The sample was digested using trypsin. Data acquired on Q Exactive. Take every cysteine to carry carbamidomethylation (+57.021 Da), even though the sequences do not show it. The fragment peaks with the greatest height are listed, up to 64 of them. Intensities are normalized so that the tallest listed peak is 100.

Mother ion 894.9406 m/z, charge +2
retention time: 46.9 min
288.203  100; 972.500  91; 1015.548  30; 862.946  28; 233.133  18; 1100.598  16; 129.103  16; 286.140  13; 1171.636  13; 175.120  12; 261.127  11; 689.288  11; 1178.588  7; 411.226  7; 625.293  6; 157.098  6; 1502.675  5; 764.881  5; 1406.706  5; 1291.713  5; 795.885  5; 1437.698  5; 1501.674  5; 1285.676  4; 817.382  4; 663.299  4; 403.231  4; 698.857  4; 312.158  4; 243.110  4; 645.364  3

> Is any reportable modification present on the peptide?
Yes, the peptide bears oxidation on M1.

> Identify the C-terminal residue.
Arginine, R.

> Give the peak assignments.
175.12 [y_1], 233.13 [a_2], 243.11 [QN internal], 261.13 [b_2], 288.20 [y_2], 312.16 [b_3-CH4SO], 403.23 [y_3], 625.29 [b_6-CH4SO], 645.36 [y_5], 689.29 [b_6], 698.86 [y_12-NH3++], 764.88 [y_13++], 817.38 [b_7], 862.95 [precursor-CH4SO++], 972.50 [y_8], 1100.60 [y_9], 1171.64 [y_10], 1285.68 [y_11], 1501.67 [b_13], 1502.68 [b_13 isotope]

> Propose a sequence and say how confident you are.
M[+15.9949]LDQNAKPTEEIDLR
Match confidence: 99%

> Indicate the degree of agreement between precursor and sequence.
The mass error is -3.2 ppm, as the calculated m/z is 894.9435.